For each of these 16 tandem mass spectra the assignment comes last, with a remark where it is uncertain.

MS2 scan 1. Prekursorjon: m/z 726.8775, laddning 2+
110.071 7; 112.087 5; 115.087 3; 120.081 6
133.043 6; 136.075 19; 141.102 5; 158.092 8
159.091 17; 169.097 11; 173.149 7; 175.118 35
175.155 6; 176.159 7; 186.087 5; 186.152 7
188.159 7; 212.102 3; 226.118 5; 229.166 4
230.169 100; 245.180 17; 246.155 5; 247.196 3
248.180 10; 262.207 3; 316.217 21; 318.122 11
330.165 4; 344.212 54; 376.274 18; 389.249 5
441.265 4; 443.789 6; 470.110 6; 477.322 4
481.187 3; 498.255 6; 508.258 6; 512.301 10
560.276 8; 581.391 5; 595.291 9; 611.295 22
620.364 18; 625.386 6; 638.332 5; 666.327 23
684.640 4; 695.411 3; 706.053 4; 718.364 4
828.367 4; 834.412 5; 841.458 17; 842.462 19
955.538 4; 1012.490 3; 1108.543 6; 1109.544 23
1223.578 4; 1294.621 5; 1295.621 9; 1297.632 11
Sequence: (+229.16)-NPALTDIYC(+57.02)R with an M+1 precursor
Reliability: firm, 99%
Lower-ranked matches: none found
Protein: Protein PML (Pml, Q60953)
Order not fixed by the main ion series: T5-D6, I7-C9
Fragment annotation:
immonium R-NH3: 112.09
immonium C(cam): 133.04
immonium Y: 136.08
y1-NH3: 158.09
y1: 175.12
tag ion: 230.17
a1: 316.22
y2-NH3: 318.12
internal LTD: 330.17
b1: 344.21
b2: 441.27
y3-NH3: 481.19
internal PALTD: 498.26
b3: 512.30
y4: 611.30
b4: 625.39
b6: 841.46
b6 isotope: 842.46
y9: 1108.54
y9 isotope: 1109.54

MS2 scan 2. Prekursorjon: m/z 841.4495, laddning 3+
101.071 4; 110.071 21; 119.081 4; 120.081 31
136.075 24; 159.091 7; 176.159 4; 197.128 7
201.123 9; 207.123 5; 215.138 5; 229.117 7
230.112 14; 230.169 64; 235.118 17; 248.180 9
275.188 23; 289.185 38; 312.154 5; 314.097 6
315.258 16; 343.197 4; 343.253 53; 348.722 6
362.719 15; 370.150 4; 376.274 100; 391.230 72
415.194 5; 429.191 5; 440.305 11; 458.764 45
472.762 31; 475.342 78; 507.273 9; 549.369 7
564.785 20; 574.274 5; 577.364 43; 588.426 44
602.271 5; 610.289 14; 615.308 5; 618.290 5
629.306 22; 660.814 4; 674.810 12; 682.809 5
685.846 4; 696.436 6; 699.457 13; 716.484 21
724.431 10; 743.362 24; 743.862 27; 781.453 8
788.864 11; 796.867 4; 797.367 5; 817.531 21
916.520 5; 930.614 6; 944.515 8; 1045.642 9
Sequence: not identified

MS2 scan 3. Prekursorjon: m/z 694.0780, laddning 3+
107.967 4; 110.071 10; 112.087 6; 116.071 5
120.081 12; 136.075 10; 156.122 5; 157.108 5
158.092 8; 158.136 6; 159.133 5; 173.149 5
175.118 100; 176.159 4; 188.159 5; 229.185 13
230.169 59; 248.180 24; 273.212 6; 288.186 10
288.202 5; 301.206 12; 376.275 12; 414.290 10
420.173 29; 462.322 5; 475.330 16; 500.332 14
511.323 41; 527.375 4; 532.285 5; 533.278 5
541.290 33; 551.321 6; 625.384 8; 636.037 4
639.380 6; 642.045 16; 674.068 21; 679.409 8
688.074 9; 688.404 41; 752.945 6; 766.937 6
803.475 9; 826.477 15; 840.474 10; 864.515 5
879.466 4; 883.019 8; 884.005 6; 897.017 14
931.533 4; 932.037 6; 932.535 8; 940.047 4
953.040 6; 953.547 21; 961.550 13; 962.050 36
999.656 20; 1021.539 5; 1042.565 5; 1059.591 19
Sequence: (+229.16)-ALLK(+229.16)DQQPGTFLLR with a sodium ion in place of a proton (+21.982 Da) (unlocalised)
Reliability: good, 90%
Lower-ranked matches: none found
Protein: Signal transducer and activator of transcription 1 (Stat1, P42225)
Fragment annotation:
immonium R-NH3: 112.09
immonium F: 120.08
y1-H2O: 157.11
y1-NH3: 158.09
y1: 175.12
tag ion: 230.17
a1: 273.21
y2: 288.20
b1: 301.21
b2: 414.29
b5^2+: 511.32
b3: 527.38
b7^2+: 639.38
precursor-H2O^3+: 688.07
precursor-NH3^3+: 688.40
b10^2+: 766.94
y7: 803.48
b11^2+: 840.47
b12^2+: 897.02
y8: 931.53
y9-NH3: 1042.57
y9: 1059.59

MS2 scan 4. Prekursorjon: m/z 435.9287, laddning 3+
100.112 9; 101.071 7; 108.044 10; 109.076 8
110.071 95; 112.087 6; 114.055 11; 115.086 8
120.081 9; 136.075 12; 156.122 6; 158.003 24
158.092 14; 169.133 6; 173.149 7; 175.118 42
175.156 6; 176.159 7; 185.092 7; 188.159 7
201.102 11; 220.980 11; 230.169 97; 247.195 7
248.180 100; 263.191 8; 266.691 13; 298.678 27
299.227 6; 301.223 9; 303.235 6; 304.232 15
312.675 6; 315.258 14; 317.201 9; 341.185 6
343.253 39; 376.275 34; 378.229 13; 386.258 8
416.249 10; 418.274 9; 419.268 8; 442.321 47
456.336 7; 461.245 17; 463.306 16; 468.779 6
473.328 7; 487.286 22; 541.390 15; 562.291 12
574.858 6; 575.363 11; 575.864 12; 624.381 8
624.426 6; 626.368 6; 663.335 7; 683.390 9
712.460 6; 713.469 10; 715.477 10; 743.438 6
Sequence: (+229.16)-LVVTTTSQAR with an M+1 precursor
Reliability: firm, 99%
Lower-ranked matches: none found
Protein: 3'-5' exoribonuclease HELZ2 (Helz2, E9QAM5)
Order not fixed by the main ion series: S7-A9
Fragment annotation:
immonium Q: 101.07
immonium R-NH3: 112.09
y1-NH3: 158.09
y1: 175.12
tag ion: 230.17
a1: 315.26
b1: 343.25
b2: 442.32
y4: 461.25
b3: 541.39
y5: 562.29
b4-H2O: 624.43
y6: 663.34

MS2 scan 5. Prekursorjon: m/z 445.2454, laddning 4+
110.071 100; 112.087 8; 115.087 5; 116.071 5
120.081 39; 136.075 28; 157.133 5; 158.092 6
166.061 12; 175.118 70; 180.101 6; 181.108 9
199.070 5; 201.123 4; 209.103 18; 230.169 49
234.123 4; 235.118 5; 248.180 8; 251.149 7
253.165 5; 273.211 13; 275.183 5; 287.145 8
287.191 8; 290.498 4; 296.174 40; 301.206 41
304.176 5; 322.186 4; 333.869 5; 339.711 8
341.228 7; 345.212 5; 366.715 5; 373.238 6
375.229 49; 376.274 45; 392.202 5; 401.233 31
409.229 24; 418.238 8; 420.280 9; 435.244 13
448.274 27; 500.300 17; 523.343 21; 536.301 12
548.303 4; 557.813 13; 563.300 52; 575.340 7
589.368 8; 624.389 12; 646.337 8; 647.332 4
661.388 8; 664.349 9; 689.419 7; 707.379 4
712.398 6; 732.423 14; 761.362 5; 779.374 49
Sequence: (+229.16)-AFDTDIHAVR(+14.02)PHR
Reliability: good, 85%
Lower-ranked matches: none found
Protein: Histidine ammonia-lyase (Hal, P35492)
Order not fixed by the main ion series: V9-R10, P11-H12
Fragment annotation:
immonium H: 110.07
immonium R-NH3: 112.09
immonium F: 120.08
y1-NH3: 158.09
y1: 175.12
internal HA-CO: 181.11
internal HA: 209.10
tag ion: 230.17
internal PH: 235.12
internal IH: 251.15
a1: 273.21
y7^3+: 296.17
b1: 301.21
internal IHA: 322.19
y8^3+: 333.87
y5^2+: 339.71
internal AVR(+14.02): 341.23
y6-NH3^2+: 366.72
y6^2+: 375.23
y3-NH3: 392.20
y3: 409.23
a2: 420.28
y7-NH3^2+: 435.24
b2: 448.27
y8^2+: 500.30
y9^2+: 557.81
b3: 563.30
b4-H2O: 646.34
y5-NH3: 661.39
b4: 664.35
y6-NH3: 732.42
b5-H2O: 761.36
b5: 779.37

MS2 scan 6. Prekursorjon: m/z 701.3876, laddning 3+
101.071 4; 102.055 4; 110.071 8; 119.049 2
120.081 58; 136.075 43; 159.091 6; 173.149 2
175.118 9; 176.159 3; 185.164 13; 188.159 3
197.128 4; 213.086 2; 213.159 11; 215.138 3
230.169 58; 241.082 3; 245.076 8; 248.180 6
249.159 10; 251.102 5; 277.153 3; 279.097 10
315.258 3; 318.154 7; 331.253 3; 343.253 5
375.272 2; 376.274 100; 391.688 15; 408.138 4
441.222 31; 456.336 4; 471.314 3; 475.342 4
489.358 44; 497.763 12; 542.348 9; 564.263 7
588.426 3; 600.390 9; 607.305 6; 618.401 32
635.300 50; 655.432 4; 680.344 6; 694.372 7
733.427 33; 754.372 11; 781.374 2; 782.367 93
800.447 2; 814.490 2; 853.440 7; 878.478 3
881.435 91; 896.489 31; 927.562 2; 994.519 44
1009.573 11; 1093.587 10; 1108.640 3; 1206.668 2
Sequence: (+229.16)-GM(+31.99)GGAFVLVLYDEIK(+229.16)
Reliability: good, 85%
Lower-ranked matches: none found
Order not fixed by the main ion series: G1-G4
Fragment annotation:
immonium E: 102.06
immonium F: 120.08
immonium Y: 136.08
internal VL-CO: 185.16
internal VL: 213.16
tag ion: 230.17
internal DE: 245.08
internal LY-CO: 249.16
internal YD-CO: 251.10
internal LY: 277.15
internal YD: 279.10
y1: 376.27
internal YDE: 408.14
y2: 489.36
b4: 564.26
y3-H2O: 600.39
a5: 607.31
y3: 618.40
b5: 635.30
y4: 733.43
a6: 754.37
b6: 782.37
a7: 853.44
y5-H2O: 878.48
b7: 881.44
y5: 896.49
b8: 994.52
y6: 1009.57
b9: 1093.59
y7: 1108.64
b10: 1206.67

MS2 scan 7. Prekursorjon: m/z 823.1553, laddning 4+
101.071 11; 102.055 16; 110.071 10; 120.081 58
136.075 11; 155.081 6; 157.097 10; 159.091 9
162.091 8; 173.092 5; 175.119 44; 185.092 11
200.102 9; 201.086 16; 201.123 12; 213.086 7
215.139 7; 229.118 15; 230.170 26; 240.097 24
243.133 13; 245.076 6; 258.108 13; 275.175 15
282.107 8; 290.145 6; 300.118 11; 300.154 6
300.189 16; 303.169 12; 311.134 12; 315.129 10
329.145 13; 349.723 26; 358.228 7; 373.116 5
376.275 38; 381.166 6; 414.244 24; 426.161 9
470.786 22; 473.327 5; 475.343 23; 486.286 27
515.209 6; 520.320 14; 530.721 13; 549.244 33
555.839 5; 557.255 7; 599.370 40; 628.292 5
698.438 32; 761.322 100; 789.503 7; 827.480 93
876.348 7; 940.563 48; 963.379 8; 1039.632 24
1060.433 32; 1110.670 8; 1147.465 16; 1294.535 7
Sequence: (+229.16)-QQLVELVAEQADLEQAFSPSDPDC(+57.02)VDR with an M+1 precursor
Reliability: good, 95%
Lower-ranked matches: none found
Protein: Apoptosis inhibitor 5 (Api5, O35841)
Order not fixed by the main ion series: E9-A16, P22-D23, C24-V25
Fragment annotation:
immonium Q: 101.07
immonium E: 102.06
immonium F: 120.08
internal SP-CO: 157.10
internal AE-CO: 173.09
y1: 175.12
internal SP: 185.09
internal QA: 200.10
internal AE: 201.09
internal VE-CO: 201.12
internal DP: 213.09
internal EL-CO: 215.14
internal VE: 229.12
tag ion: 230.17
internal EQ-H2O: 240.10
internal EL: 243.13
internal EQ: 258.11
internal PSD-H2O: 282.11
y2: 290.15
internal PSD: 300.12
internal VAE: 300.15
internal AEQ-H2O: 311.13
internal QAD: 315.13
internal AEQ: 329.15
b1: 358.23
internal PDC(+57.02): 373.12
y6^2+: 381.17
b2: 486.29
y9^2+: 530.72
y4: 549.24
b3: 599.37
b4: 698.44
y6: 761.32
b5: 827.48
y7: 876.35
b6: 940.56
y8: 963.38
b7: 1039.63
y9: 1060.43
b8: 1110.67
y10: 1147.47
y11: 1294.54

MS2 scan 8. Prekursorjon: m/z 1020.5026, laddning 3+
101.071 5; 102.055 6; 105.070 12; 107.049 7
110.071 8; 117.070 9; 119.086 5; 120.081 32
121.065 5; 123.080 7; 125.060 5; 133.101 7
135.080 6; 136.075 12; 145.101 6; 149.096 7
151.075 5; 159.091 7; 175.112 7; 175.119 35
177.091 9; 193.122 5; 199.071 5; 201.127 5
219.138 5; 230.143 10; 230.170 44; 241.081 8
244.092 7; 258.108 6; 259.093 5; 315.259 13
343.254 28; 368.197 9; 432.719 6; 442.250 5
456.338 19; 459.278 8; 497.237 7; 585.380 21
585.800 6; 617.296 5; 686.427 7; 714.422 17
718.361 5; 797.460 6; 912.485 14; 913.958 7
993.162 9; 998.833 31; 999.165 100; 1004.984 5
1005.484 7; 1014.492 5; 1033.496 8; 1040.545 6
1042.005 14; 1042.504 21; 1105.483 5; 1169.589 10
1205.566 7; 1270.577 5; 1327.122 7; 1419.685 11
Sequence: (+229.16)-LLEEM(+15.99)DQEFGVSTLVEEEFEQRR with an M+1 precursor
Reliability: firm, 99%
Lower-ranked matches: none found
Protein: U4/U6.U5 tri-snRNP-associated protein 1 (Sart1, Q9Z315)
Order not fixed by the main ion series: M5-D6, Q7-S12, T13-E16, F19-E20, Q21-R22
Fragment annotation:
immonium Q: 101.07
immonium E: 102.06
immonium F: 120.08
y1: 175.12
y3^2+: 230.14
tag ion: 230.17
a1: 315.26
b1: 343.25
y5^2+: 368.20
y6^2+: 432.72
y3-NH3: 442.25
b2: 456.34
y3: 459.28
y7^2+: 497.24
b3: 585.38
a4: 686.43
b4: 714.42
y11^2+: 718.36
b5-CH4SO: 797.46
b6-CH4SO: 912.49
precursor-CH4SO^3+: 998.83
precursor-CH4SO^3+ isotope: 999.17
precursor-NH3^3+: 1014.49
y17-NH3^2+: 1033.50
b7-CH4SO: 1040.55
y17^2+: 1042.01
y17^2+ isotope: 1042.50
y8-NH3: 1105.48
b8-CH4SO: 1169.59

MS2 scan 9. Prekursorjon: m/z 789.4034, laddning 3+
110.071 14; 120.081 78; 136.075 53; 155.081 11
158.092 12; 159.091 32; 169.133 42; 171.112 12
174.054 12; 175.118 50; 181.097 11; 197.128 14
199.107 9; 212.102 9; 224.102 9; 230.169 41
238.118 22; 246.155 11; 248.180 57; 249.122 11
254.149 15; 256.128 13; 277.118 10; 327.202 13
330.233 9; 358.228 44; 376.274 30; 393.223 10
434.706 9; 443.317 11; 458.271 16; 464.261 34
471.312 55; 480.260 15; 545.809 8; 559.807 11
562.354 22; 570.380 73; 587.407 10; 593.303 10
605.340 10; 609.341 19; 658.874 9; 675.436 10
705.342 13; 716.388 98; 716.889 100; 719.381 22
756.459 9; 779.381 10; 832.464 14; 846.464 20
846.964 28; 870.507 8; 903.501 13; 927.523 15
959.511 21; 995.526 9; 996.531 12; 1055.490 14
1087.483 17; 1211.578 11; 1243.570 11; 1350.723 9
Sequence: not identified

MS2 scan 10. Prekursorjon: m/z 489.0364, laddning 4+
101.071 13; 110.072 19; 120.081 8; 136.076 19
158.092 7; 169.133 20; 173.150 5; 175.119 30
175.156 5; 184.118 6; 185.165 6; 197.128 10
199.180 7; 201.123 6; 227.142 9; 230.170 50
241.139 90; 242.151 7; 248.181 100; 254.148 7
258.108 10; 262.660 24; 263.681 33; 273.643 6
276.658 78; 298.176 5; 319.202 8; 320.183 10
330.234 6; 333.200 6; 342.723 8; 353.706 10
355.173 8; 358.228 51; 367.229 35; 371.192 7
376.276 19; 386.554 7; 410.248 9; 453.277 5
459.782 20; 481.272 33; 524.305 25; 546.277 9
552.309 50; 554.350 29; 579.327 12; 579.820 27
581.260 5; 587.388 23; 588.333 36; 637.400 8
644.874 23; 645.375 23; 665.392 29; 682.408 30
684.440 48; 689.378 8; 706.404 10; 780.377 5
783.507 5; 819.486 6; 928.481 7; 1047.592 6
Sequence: none found

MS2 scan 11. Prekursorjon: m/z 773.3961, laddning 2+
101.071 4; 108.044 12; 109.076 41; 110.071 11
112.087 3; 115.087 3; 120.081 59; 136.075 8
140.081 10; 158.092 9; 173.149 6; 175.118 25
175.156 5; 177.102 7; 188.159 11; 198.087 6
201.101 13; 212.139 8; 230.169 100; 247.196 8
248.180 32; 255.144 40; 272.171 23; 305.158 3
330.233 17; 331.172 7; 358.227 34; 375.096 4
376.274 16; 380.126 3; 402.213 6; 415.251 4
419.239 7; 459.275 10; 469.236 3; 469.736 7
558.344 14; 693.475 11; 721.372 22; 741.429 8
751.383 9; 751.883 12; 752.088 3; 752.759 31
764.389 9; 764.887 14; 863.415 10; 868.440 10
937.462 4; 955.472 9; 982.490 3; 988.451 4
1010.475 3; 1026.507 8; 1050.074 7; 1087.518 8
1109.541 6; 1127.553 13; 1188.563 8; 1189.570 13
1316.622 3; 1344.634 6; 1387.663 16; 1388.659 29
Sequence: (+229.16)-QTVM(+31.99)FSATFPR
Reliability: good, 90%
Lower-ranked matches: none found
Protein: Probable ATP-dependent RNA helicase DDX46 (Ddx46, Q569Z5)
Order not fixed by the main ion series: none
Fragment annotation:
immonium Q: 101.07
immonium R-NH3: 112.09
immonium F: 120.08
y1-NH3: 158.09
y1: 175.12
tag ion: 230.17
y2-NH3: 255.14
y2: 272.17
a1: 330.23
b1: 358.23
y3-NH3: 402.21
y3: 419.24
b2: 459.28
b3: 558.34
b4: 721.37
precursor-H2O^2+: 764.39
precursor-NH3^2+: 764.89
b5: 868.44
b6-H2O: 937.46
b6: 955.47
y8: 988.45
b7: 1026.51
y9: 1087.52
b8-H2O: 1109.54
b8: 1127.55
y10: 1188.56

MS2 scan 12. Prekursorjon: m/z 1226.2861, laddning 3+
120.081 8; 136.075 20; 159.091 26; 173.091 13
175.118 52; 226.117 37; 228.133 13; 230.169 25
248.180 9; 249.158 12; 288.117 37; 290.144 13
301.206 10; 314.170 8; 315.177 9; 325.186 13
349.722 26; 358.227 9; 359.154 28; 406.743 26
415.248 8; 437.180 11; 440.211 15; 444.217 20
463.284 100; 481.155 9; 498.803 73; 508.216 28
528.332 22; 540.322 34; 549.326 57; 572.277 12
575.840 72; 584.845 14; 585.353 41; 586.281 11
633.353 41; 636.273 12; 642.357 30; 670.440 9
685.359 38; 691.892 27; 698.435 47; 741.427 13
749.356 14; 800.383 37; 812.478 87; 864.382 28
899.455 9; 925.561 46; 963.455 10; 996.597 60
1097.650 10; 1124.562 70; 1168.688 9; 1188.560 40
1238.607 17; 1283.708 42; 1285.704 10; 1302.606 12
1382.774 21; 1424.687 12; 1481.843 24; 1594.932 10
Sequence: (+229.16)-AGGLGINLATADVVILYDSDWNPQVDLQAM(+15.99)DR with an M+1 precursor
Reliability: firm, 98%
Lower-ranked matches: none found
Protein: SWI/SNF-related matrix-associated actin-dependent regulator of chromatin subfamily A member 5 (Smarca5, Q91ZW3)
Order not fixed by the main ion series: L16-W21, P23-Q24
Fragment annotation:
immonium Y: 136.08
immonium W: 159.09
internal AT: 173.09
y1: 175.12
internal PQ: 226.12
internal IN: 228.13
tag ion: 230.17
internal TAD: 288.12
y2: 290.14
b1: 301.21
internal DVV: 314.17
internal PQV: 325.19
b2: 358.23
internal ATAD: 359.15
b3: 415.25
y3: 437.18
internal PQVD: 440.21
y4-CH4SO: 444.22
internal YDSD: 481.16
y4: 508.22
b4: 528.33
y5-CH4SO: 572.28
b5: 585.35
y5: 636.27
a6: 670.44
y6-CH4SO: 685.36
b6: 698.44
y6: 749.36
y7-CH4SO: 800.38
b7: 812.48
y7: 864.38
y8-CH4SO: 899.46
b8: 925.56
y8: 963.46
b9: 996.60
b10: 1097.65
y10-CH4SO: 1124.56
b11: 1168.69
y10: 1188.56
y11-CH4SO: 1238.61
b12: 1283.71
y11: 1302.61
b13: 1382.77
y12-CH4SO: 1424.69
b14: 1481.84
b15: 1594.93

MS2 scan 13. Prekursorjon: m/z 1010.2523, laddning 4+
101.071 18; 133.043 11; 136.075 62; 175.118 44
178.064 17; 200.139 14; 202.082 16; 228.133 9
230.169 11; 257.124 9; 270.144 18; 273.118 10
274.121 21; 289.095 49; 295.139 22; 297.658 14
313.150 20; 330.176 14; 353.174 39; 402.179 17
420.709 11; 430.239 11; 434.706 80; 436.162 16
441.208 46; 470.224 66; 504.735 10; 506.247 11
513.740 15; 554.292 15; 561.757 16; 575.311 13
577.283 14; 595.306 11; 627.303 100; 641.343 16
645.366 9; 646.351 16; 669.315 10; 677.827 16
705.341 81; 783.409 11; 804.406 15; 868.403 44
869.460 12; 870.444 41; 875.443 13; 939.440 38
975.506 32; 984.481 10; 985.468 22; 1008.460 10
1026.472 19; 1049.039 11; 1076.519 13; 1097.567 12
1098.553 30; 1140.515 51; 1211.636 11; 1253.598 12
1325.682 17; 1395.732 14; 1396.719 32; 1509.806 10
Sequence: (+229.16)-EM(+15.99)AQYASNITSVLC(+57.02)QFPSQQIANILDSHAATLN(+0.98)R
Reliability: firm, 98%
Lower-ranked matches: none found
Protein: Acetyl-CoA carboxylase 1 (Acaca, Q5SWU9)
Order not fixed by the main ion series: E1-M2, T10-Q15, P17-Q20, A30-N33
Fragment annotation:
immonium Q: 101.07
immonium C(cam): 133.04
immonium Y: 136.08
y1: 175.12
internal NI-CO: 200.14
internal SN: 202.08
internal NI: 228.13
tag ion: 230.17
internal QQ: 257.12
y2-NH3: 273.12
internal LC(+57.02): 274.12
internal C(+57.02)Q: 289.10
internal PSQ-H2O: 295.14
internal PSQ: 313.15
internal LC(+57.02)Q: 402.18
internal C(+57.02)QF: 436.16
internal PSQQ: 441.21
b2: 506.25
internal PSQQI: 554.29
y5: 575.31
b3: 577.28
b4-CH4SO: 641.34
y6: 646.35
b4: 705.34
y7: 783.41
b5-CH4SO: 804.41
b5: 868.40
y8: 870.44
b6-CH4SO: 875.44
b6: 939.44
y18^2+: 975.51
y9: 985.47
b7-H2O: 1008.46
b7: 1026.47
y19^2+: 1049.04
b8-CH4SO: 1076.52
y10: 1098.55
b8: 1140.52
y11: 1211.64
b9: 1253.60
y12: 1325.68
y13: 1396.72
y14: 1509.81

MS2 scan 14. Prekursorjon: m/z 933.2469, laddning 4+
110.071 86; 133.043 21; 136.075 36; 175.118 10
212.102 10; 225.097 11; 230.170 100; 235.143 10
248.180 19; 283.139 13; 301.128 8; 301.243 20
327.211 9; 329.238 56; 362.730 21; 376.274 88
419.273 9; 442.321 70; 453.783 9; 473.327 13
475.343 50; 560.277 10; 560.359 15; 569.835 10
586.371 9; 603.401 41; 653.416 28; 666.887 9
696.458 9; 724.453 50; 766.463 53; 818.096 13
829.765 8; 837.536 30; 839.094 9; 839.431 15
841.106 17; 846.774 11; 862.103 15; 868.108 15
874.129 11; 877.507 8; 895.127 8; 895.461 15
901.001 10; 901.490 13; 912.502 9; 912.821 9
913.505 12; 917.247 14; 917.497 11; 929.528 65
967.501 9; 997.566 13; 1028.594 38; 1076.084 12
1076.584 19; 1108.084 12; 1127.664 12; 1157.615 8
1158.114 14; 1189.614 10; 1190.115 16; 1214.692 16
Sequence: (+229.16)-VLPNAIC(+57.02)VGAGDK(+229.16)AM(+15.99)NEYHSVVYYQVK(+229.16) with an M+1 precursor
Reliability: firm, 98%
Lower-ranked matches: none found
Protein: Dedicator of cytokinesis protein 2 (Dock2, Q8C3J5)
Order not fixed by the main ion series: P3-N4, V8-K13, A14-E17
Fragment annotation:
immonium H: 110.07
immonium C(cam): 133.04
immonium Y: 136.08
internal PN: 212.10
internal HS: 225.10
tag ion: 230.17
internal PNA: 283.14
internal YH: 301.13
a1: 301.24
b1: 329.24
y1: 376.27
b2: 442.32
y2: 475.34
y3-NH3: 586.37
y3: 603.40
b4: 653.42
a5: 696.46
b5: 724.45
y4: 766.46
b6: 837.54
b19^3+: 839.09
b19^3+ isotope: 839.43
b20^3+: 868.11
b13^2+: 877.51
y5-NH3: 912.50
y5-NH3 isotope: 913.51
y5: 929.53
b7: 997.57
y6: 1028.59
b17^2+: 1108.08
y7: 1127.66
y15-H2O^2+: 1158.11
b18^2+: 1189.61
b18^2+ isotope: 1190.12
y8: 1214.69

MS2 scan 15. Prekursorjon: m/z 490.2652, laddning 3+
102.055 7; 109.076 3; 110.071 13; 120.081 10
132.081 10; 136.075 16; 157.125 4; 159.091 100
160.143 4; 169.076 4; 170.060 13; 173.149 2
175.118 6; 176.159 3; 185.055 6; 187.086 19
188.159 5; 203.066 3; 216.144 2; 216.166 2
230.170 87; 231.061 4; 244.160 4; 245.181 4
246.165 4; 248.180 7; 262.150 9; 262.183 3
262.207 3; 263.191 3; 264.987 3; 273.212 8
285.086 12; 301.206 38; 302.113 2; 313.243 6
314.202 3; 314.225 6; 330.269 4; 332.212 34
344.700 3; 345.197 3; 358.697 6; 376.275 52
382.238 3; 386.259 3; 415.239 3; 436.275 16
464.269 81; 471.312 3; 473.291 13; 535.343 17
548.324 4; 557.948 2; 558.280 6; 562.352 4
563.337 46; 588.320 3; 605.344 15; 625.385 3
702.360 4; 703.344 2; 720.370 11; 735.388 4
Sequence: (+229.16)-AYVWDNN(+0.98)K(+229.16)
Reliability: fair, 65%
Lower-ranked matches: (+229.16)-AYVWDN(+0.98)NK(+229.16) (speculative, 35%)
Localization is not certain.
Protein: Acetyl-CoA carboxylase 1 (Acaca, Q5SWU9)
Fragment annotation (first sequence):
immonium Y: 136.08
immonium W: 159.09
tag ion: 230.17
a1: 273.21
b1: 301.21
internal WD: 302.11
y1: 376.28
a2: 436.28
b2: 464.27
y2-H2O: 473.29
a3: 535.34
b3: 563.34
y3-NH3: 588.32
y3: 605.34
y4-H2O: 702.36
y4-NH3: 703.34
y4: 720.37

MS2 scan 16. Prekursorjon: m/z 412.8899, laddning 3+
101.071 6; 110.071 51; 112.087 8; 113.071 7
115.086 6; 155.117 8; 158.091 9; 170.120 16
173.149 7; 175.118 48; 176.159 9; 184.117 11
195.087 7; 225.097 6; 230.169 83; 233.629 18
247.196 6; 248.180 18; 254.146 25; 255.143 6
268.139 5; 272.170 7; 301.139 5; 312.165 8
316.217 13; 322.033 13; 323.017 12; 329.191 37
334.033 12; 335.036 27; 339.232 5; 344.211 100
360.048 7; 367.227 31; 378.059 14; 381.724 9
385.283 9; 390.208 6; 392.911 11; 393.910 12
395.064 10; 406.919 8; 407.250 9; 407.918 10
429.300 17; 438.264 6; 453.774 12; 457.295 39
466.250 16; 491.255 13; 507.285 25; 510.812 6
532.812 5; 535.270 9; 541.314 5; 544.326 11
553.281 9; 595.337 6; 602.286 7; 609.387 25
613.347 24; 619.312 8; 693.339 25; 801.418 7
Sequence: (+229.16)-NLSS(-18.01)ASHGPR
Reliability: good, 85%
Lower-ranked matches: (+229.16)-NLSSAS(-18.01)HGPR (speculative, 5%)
Localization is not certain.
Protein: GRB2-associated-binding protein 2 (Gab2, Q9Z1S8)
Order not fixed by the main ion series: none
Fragment annotation (first sequence):
immonium H: 110.07
immonium R-NH3: 112.09
y1-NH3: 158.09
y1: 175.12
internal HG: 195.09
internal SH: 225.10
tag ion: 230.17
y4^2+: 233.63
y2-NH3: 255.14
y5-H2O^2+: 268.14
y2: 272.17
y3-NH3: 312.17
a1: 316.22
y3: 329.19
b1: 344.21
a2: 429.30
b2: 457.30
y4: 466.25
y5-H2O: 535.27
b3: 544.33
y5: 553.28
b4-H2O: 595.34
b4: 613.35
y7: 693.34

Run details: The sample was obtained from Mus musculus. Recorded for this sample: material: CD4+ T cell blasts; extract: streptavidin affinity purification; mixed: p110δ-AviTag vs control pull-down, unstimulated vs TCR-stimulated. The peptides result from digestion with trypsin. Acquired on Q Exactive Plus with HCD.